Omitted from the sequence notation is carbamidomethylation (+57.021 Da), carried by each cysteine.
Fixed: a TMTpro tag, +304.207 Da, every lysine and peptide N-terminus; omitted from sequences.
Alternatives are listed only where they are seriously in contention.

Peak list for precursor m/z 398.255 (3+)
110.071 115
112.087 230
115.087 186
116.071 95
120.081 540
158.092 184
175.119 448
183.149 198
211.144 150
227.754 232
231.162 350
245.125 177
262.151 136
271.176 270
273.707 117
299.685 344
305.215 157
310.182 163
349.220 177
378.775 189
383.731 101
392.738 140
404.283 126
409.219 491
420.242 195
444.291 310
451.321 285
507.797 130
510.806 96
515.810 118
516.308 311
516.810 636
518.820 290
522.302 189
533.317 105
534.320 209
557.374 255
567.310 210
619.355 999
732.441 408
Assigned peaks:
112.087  R-NH3 immonium
120.081  F immonium
158.092  y1-NH3
175.119  y1
183.149  IP-CO internal
211.144  IP internal
231.162  b1++
245.125  y2-NH3
262.151  y2
305.215  cleaved tag
310.182  y5++
409.219  y3
522.302  y4
557.374  b2-NH3
619.355  y5
732.441  y6
Best candidate: RIPLFSR (prob. 35%); alternatively RLPLFSR (prob. 30%); alternatively RLPIFSR (prob. 30%)
Leucine and isoleucine cannot be told apart here.
Neutral mass: 1191.743 Da

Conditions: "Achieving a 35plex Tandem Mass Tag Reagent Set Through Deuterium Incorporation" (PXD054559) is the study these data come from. Source organism: Homo sapiens. Experimental condition: material: cells. The digest was prepared with trypsin. Fragmentation by HCD.